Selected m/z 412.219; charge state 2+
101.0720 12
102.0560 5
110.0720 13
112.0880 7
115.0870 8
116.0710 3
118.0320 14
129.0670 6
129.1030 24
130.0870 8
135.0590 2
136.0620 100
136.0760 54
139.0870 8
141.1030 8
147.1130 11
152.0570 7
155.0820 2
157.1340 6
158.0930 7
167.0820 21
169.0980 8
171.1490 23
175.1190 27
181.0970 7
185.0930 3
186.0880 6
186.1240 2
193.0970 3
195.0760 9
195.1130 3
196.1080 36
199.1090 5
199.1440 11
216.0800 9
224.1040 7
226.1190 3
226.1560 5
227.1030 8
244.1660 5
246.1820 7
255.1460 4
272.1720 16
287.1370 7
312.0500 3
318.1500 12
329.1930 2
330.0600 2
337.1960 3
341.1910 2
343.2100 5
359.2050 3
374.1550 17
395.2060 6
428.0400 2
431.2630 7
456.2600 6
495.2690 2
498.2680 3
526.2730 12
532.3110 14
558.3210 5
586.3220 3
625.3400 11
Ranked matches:
  AGYTGQVK (0.99)
Modified residues: none | Elemental formula: C36H58N10O12 | Theoretical neutral mass: 822.4236 Da | Explained intensity: 21% | Backbone bonds with an ion: 5 of 7 | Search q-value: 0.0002 | Protein: Enolase (emp-7, Q7RV85) | Location: 235-242 | Order taken from the database: A1-G2, G5-Q6
Labelled peaks: a2 (101.0720), b2 (129.0670), y1-H2O (129.1030), y1-NH3 (130.0870), imm Y (136.0760), y1 (147.1130), y2 (246.1820), y4 (431.2630), y5 (532.3110)

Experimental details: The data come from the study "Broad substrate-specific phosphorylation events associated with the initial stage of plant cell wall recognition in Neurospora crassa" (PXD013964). Origin (species): Neurospora crassa. Digest: trypsin. Note that the instrument was Q Exactive.